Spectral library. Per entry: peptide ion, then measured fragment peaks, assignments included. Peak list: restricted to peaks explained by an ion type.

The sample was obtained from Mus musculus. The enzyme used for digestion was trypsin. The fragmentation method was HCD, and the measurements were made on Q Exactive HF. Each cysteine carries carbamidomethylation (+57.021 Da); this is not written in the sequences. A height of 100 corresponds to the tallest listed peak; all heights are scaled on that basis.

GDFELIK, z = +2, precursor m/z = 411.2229
84.0811 18 imm(K-NH3)
86.0967 49 imm(L/I)
88.0395 14 imm(D)
120.0807 100 imm(F)
129.1019 19 y1-H2O
130.0861 30 y1-NH3
145.0606 38 a2
147.1124 61 y1
173.0554 42 b2
260.1969 31 y2
325.1991 12 y5 2+
373.2813 31 y3
390.2011 26 int FEL
502.3230 31 y4
649.3915 28 y5
Chance of being right: 99%